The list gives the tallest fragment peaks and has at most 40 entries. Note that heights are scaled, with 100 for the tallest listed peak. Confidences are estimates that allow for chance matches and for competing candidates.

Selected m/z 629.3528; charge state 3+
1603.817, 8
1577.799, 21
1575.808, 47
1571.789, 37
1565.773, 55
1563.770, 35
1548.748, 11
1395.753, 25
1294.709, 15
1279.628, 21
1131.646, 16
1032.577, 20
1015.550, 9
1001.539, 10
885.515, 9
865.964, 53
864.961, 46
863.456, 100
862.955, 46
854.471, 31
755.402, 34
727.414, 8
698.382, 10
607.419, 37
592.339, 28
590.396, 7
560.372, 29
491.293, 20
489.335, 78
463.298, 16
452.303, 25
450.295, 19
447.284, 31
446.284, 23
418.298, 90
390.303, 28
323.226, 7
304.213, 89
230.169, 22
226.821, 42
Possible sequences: {"[TMTpro]-WTYVFYDK[TMTpro]R": "99%"}
PTMs: a TMTpro tag on the N-terminus and a TMTpro tag on K8 | Monoisotopic mass: 1885.0384 Da | Error: -0.9 ppm | Share of listed intensity explained: 32% | Bond coverage: 6 of 8 | Neutral mass: 1885.037 Da | Order taken from the database: Y6-D7, K8-R9
Interpreted peaks: 304.213 (y2(2+)) | 463.298 (a1) | 491.293 (b1) | 590.396 (y2-NH3) | 592.339 (b2) | 607.419 (y2) | 698.382 (y8(2+)) | 727.414 (a3) | 755.402 (b3) | 854.471 (b4) | 885.515 (y4) | 1001.539 (b5) | 1015.550 (y5-NH3) | 1032.577 (y5) | 1131.646 (y6) | 1279.628 (b7) | 1294.709 (y7) | 1395.753 (y8)

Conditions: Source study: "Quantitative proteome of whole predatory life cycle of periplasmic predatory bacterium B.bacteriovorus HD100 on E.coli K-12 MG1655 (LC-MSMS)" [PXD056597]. The sample is from Bdellovibrio bacteriovorus HD100. Recorded for this sample: strain: HD100 and K-12 MG1655; material: cell pellet; genotype: wild type; medium: Ca/HEPES buffer. Protein digestion was performed with trypsin. Data were collected on Orbitrap Fusion Lumos.